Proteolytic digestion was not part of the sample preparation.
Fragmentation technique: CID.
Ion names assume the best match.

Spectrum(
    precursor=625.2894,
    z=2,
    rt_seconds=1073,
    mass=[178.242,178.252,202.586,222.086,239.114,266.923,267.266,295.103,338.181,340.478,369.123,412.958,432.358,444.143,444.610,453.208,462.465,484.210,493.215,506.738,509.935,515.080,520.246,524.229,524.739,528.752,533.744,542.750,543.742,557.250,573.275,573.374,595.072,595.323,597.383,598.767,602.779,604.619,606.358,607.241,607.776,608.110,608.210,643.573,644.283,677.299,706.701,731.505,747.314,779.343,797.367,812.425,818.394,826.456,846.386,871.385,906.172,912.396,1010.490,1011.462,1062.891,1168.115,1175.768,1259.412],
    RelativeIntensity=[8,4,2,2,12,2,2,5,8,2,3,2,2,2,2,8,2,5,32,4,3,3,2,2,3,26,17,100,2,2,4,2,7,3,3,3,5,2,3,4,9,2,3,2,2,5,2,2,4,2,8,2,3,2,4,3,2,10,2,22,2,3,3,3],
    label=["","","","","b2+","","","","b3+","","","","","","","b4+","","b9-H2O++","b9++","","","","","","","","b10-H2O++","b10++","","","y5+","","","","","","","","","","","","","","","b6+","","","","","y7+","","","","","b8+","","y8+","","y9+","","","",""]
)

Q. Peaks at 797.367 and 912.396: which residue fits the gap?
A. Peak-to-peak difference 115.029; matches aspartate (D), residue mass 115.027.

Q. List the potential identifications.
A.
1) THVDSHGHNVF, 99%

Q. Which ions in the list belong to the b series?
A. b2, b3, b4, b6, b8, b9 and b10.